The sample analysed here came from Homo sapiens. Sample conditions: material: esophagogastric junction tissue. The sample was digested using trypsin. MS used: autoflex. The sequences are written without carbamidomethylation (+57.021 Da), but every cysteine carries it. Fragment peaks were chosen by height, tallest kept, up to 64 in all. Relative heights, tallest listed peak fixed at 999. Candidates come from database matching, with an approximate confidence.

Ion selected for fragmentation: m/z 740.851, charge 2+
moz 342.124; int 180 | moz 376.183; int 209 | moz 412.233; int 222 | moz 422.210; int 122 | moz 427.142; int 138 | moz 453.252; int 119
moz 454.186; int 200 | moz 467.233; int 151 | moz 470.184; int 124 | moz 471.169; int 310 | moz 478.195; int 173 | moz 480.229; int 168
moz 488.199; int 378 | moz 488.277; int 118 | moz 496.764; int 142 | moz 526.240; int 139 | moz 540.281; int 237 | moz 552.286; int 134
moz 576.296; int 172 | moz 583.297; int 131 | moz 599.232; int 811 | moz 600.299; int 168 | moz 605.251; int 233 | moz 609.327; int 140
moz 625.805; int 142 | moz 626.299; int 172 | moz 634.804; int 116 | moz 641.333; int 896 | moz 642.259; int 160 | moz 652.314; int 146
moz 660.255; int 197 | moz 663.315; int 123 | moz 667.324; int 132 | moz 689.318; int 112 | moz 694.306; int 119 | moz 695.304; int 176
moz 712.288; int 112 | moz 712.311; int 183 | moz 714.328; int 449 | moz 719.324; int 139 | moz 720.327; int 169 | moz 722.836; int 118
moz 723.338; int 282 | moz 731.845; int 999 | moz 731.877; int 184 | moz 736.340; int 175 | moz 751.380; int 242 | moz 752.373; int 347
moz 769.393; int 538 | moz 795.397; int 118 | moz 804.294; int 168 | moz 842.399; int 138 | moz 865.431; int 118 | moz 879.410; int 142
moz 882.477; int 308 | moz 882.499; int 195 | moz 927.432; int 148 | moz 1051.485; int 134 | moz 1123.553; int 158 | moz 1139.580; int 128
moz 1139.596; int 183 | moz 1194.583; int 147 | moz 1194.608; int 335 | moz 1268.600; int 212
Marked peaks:
* 412.233 = y3 +HQK
* 540.281 = y4 +Q
* 641.333 = y5 +T
* 769.393 = y6 +Q
* 882.477 = y7 +L
* 1139.580 = y9 +EQ
* 1268.600 = y10 +E
* 634.804 = y10(2+)
* 663.315 = y11(2+) +G
* 342.124 = b3 +[Delta:H(2)C(2)]-EGE
* 471.169 = b4 +E
* 599.232 = b5 +Q
* 712.311 = b6 +L
* 751.380 = y6-H2O
* 752.373 = y6-NH3
* 865.431 = y7-NH3
* 496.764 = y8-H2O(2+)
* 625.805 = y10-H2O(2+)
* 626.299 = y10-NH3(2+)
* 694.306 = b6-H2O
* 1051.485 = b9-H2O
* 731.845 = p-H2O(2+)
Peptide call: [Delta:H(2)C(2)]-EGEEQLQTQHQK, probability 90%
Cleavages seen: 9 of 11; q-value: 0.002; Order not fixed by the main ion series: H10-K12